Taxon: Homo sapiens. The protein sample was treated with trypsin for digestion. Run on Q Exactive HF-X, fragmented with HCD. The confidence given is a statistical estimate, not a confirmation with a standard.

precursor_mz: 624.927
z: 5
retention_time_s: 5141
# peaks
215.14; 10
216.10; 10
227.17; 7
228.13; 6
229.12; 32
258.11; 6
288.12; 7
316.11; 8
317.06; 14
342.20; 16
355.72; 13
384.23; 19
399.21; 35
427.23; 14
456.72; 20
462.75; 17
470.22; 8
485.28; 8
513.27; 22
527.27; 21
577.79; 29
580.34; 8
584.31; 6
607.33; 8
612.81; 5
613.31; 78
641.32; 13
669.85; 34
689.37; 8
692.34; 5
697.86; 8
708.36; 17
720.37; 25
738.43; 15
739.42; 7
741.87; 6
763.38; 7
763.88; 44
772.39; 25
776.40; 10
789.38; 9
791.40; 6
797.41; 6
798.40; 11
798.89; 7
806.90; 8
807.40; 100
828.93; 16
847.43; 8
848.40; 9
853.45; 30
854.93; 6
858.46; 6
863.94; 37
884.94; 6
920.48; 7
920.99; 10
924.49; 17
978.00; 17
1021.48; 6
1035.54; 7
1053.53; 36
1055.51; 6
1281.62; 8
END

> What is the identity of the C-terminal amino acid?
That is arginine (R).

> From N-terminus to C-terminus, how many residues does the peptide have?
Length: 31 residues.

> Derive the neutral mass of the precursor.
Multiplying (m/z − 1.00728) by 5 gives a neutral mass of 3119.599 Da.

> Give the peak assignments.
527.27 → y5
797.41 → y8
399.21 → y8^2
456.72 → y9^2
513.27 → y10^2
577.79 → y11^2
613.31 → y12^2
669.85 → y13^2
720.37 → y14^2
763.88 → y15^2
807.40 → y16^2
863.94 → y17^2
920.48 → y18^2
978.00 → y19^2
228.13 → b3
384.23 → b4
738.43 → b8
853.45 → b9
427.23 → b9^2
924.49 → b10
462.75 → b10^2
1053.53 → b11
1281.62 → b13
641.32 → b13^2
697.86 → b14^2
798.40 → y16-H2O^2
798.89 → y16-NH3^2
854.93 → y17-H2O^2
607.33 → b7-H2O
1035.54 → b11-H2O
689.37 → b14-NH3^2
215.14 → internal-TL
227.17 → internal-LL
229.12 → internal-LD
316.11 → internal-DAE
342.20 → internal-IDL
470.22 → internal-PGSLD

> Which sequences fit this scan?
GGLRPGSLDAEIDLLSSTLAELN[Deamidated]GGRGHASR (0.98)

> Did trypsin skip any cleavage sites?
1 (after R26).

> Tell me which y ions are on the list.
y5, y8, y9, y10, y11, y12, y13, y14, y15, y16, y17, y18 and y19.